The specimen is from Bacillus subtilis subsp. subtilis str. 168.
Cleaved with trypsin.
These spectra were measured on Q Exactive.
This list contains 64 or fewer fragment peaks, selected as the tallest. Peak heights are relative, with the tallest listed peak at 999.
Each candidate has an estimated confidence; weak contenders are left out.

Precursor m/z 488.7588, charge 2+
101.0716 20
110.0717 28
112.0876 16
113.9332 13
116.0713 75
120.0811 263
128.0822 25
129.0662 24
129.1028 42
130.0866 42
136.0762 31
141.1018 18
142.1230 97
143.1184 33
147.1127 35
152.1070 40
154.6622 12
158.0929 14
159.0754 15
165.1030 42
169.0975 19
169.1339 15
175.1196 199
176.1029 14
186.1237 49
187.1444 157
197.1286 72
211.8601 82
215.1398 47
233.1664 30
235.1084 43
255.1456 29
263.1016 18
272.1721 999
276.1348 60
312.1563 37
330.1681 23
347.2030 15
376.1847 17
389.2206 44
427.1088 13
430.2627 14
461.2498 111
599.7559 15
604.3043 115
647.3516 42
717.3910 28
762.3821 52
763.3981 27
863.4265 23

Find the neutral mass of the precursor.
Result 975.503 Da; calc: (m/z − 1.00728) × 2.

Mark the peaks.
112.0876 imm(R-NH3); 120.0811 imm(F); 158.0929 y1-NH3+; 175.1196 y1+; 187.1444 a2+; 197.1286 b2-H2O+; 215.1398 b2+; 235.1084 internal DF-CO; 255.1456 y2-NH3+; 263.1016 internal DF; 272.1721 y2+; 312.1563 b3-H2O+; 330.1681 b3+; 647.3516 y5+; 762.3821 y6+; 863.4265 y7+

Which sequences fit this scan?
#1 LTDFLDPR (0.99)